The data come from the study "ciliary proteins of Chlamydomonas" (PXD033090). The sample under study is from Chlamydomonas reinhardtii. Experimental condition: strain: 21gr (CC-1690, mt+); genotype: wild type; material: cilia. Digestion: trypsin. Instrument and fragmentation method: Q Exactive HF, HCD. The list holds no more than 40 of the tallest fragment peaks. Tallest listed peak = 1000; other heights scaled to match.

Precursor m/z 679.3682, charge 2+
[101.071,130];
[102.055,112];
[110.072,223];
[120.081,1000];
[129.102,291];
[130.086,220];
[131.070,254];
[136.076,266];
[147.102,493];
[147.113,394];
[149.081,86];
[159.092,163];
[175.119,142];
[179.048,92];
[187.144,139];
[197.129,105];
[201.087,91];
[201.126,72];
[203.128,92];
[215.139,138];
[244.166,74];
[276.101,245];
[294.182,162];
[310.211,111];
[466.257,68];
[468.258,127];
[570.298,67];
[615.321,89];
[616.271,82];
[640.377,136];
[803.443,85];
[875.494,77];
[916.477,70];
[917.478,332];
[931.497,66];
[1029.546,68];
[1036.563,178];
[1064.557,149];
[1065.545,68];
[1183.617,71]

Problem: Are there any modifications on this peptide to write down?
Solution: The answer is no.

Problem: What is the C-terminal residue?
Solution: K = lysine.

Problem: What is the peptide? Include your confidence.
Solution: RIQLEYNFFK, probability 99%

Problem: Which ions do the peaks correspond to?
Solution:
147.113  y1
294.182  y2
640.377  b5
803.443  b6
917.478  b7
1064.557  b8
129.102  y1-H2O
130.086  y1-NH3
1183.617  y9-H2O
1036.563  a8
101.071  immonium Q
102.055  immonium E
120.081  immonium F
136.076  immonium Y

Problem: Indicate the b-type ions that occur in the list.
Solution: b5, b6, b7 and b8.